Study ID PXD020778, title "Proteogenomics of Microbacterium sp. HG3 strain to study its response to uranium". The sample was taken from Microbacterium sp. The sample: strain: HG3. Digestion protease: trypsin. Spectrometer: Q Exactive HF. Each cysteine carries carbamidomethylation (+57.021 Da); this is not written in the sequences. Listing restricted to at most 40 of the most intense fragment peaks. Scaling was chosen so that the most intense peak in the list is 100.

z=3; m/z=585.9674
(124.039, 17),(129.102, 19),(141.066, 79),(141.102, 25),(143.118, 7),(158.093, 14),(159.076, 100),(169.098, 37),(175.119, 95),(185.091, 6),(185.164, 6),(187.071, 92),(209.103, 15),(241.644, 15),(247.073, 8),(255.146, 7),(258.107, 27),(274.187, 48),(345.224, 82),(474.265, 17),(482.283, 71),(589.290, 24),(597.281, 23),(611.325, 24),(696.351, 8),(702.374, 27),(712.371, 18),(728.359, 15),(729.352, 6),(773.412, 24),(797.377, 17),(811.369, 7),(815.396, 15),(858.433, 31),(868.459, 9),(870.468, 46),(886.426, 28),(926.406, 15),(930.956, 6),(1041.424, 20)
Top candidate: ARELEESAPALDAEVR [secure, 99%]
Mods: none
Monoisotopic mass: 1754.8799 Da
Precursor error: +0.3 ppm
Residues whose order the peaks leave open: A1-E6, A13-E14
Ion assignments: 175.119 y_1 +R, 274.187 y_2 +V, 474.265 y_4 +AE, 589.290 y_5 +D, 702.374 y_6 +L, 773.412 y_7 +A, 870.468 y_8 +P, 728.359 b_6, 815.396 b_7 +S, 886.426 b_8 +A, 158.093 y_1-NH3, 797.377 b_7-H2O, 858.433 a_8
Likely also present: MDDDVYQMR [z=2] - 247.073 b_2, 597.281 y_4, 696.351 y_5, 926.406 y_7, 1041.424 y_8